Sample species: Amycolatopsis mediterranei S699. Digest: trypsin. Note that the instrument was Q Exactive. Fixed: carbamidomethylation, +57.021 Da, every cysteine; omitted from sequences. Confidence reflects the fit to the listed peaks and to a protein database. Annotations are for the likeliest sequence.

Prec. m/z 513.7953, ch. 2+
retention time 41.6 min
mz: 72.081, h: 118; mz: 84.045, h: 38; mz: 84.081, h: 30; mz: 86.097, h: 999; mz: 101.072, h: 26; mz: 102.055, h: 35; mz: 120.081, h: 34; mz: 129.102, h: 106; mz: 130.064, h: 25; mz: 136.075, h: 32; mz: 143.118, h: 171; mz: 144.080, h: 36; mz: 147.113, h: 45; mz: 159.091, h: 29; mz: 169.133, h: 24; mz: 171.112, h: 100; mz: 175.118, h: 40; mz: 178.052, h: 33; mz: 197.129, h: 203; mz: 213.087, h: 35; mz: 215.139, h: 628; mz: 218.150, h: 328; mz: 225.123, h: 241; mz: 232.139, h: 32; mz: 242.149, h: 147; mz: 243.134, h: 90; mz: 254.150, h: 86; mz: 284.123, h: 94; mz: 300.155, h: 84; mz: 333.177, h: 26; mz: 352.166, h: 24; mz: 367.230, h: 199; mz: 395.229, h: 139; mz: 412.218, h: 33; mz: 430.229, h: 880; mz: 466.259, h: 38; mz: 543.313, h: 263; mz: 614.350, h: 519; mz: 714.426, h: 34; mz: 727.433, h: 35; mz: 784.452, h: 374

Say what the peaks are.
84.045 -> imm. E-H2O | 84.081 -> imm. K-NH3 | 86.097 -> imm. L/I | 102.055 -> a(1) | 129.102 -> y(1)-H2O | 143.118 -> internal LG-CO | 147.113 -> y(1) | 171.112 -> internal LG | 213.087 -> internal PD | 215.139 -> a(2) | 218.150 -> y(2) | 225.123 -> b(2)-H2O | 242.149 -> internal GLA | 243.134 -> b(2) | 284.123 -> internal PDA | 300.155 -> b(3) | 333.177 -> y(3) | 395.229 -> b(4)-H2O | 412.218 -> y(4)-H2O | 430.229 -> y(4) | 543.313 -> y(5) | 614.350 -> y(6) | 727.433 -> y(7) | 784.452 -> y(8)

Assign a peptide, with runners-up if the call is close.
ELGLALPDAK (very strong)

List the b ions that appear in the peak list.
b2 and b3.

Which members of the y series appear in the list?
y1, y2, y3, y4, y5, y6, y7 and y8.

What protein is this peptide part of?
ATPase (RAM_43965, A0A9R0P6T5), residues 393 to 402.